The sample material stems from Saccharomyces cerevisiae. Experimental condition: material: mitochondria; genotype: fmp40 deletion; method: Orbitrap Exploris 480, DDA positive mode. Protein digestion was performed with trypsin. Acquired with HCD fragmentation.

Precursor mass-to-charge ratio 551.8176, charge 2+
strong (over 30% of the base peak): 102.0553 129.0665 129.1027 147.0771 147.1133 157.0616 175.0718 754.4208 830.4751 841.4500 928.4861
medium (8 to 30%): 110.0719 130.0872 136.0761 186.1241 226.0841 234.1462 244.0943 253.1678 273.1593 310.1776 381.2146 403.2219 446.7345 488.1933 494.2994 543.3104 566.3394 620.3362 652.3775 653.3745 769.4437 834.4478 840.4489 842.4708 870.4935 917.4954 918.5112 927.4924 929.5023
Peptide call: GKSPISGISTR (good)
Mods: none
Monoisotopic mass: 1101.6142 Da
Precursor error: +5.8 ppm
Matched intensity: 11%
From protein: tRNA threonylcarbamoyladenosine dehydratase 2 (TCD2, P36101)
Neutral mass: 1101.621 Da
Matched peaks: 830.4751 = y8, 186.1241 = b2, 917.4954 = y9, 620.3362 = y6, 273.1593 = b3